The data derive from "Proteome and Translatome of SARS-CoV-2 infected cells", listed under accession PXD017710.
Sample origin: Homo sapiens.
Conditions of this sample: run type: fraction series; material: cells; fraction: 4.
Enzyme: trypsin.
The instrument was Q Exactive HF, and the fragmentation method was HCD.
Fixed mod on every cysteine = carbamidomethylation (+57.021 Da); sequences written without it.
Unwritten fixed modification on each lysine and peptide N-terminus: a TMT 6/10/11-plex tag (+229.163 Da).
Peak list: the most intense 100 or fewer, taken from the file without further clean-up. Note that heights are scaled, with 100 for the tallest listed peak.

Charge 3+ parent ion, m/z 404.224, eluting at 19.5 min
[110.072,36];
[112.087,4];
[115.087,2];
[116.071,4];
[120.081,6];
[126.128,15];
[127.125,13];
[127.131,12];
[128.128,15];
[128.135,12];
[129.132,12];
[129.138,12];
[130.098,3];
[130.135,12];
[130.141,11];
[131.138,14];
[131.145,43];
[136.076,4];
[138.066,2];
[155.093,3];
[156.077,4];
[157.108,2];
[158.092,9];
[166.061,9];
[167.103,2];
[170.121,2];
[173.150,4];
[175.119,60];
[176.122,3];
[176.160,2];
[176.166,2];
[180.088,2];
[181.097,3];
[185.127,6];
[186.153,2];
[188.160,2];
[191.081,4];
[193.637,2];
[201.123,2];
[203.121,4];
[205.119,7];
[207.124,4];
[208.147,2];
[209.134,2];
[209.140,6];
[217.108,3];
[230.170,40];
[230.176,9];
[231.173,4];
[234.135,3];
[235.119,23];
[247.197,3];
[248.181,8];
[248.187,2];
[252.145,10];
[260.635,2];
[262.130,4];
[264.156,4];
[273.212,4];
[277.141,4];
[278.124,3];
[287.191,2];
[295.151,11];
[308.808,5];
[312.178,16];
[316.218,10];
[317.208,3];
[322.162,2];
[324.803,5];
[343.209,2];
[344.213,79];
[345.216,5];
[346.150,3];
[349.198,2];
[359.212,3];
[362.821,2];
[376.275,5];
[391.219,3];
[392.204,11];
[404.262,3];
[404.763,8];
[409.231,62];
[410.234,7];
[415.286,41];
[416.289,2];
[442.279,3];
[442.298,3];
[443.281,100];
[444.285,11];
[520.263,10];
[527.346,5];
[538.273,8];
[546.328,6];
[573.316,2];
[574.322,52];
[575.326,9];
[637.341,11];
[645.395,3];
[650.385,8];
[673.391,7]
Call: NVMVEPHR
Confidence: 99%
Modifications: only the fixed ones
Source protein: rRNA 2'-O-methyltransferase fibrillarin (FBL, P22087)
Position in protein: 85-92
Taxon: Homo sapiens
Order not fixed by the main ion series: none
Marked peaks:
110.072,imm H
112.087,imm R-NH3
126.128,reporter
127.125,reporter
127.131,reporter
128.128,reporter
128.135,reporter
129.132,reporter
129.138,reporter
130.135,reporter
130.141,reporter
131.138,reporter
131.145,reporter
157.108,y1-H2O
158.092,y1-NH3
175.119,y1
176.122,y1 M+1
205.119,y3 2+
207.124,int PH-CO
230.170,intact tag
231.173,intact tag M+1
235.119,int PH
260.635,y4-H2O 2+
295.151,y2-NH3
312.178,y2
316.218,a1
344.213,b1
345.216,b1 M+1
391.219,y3-H2O
392.204,y3-NH3
409.231,y3
410.234,y3 M+1
415.286,a2
416.289,a2 M+1
443.281,b2
444.285,b2 M+1
520.263,y4-H2O
538.273,y4
546.328,a3
574.322,b3
575.326,b3 M+1
637.341,y5
645.395,a4
673.391,b4